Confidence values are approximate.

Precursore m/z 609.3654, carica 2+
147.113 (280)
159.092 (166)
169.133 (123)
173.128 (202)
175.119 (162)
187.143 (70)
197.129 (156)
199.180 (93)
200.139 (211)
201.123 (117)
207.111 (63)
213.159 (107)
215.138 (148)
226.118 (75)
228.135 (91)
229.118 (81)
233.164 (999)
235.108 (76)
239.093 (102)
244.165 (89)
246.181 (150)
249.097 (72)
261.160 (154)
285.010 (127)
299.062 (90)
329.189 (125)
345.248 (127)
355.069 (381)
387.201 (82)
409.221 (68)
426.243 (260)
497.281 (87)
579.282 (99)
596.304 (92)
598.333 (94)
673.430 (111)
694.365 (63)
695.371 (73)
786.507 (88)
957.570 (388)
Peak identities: 147.113 is y1 +K, 261.160 is b2 +FL, 957.570 is b9, 233.164 is a2
Likeliest peptide: FLDKVLVAANK (90%)
Modified residues: none
Precursor mass error: -1.4 ppm
Taxon: Homo sapiens

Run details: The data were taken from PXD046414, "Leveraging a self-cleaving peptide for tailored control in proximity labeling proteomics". Organism: Homo sapiens. Sample conditions: material: cells; extract: streptavidin pull-down of biotinylated proteins. Protein digestion was performed with trypsin. The instrument used was Q Exactive HF. Fragment peaks have been charge-reduced to 1+ wherever their charge could be determined.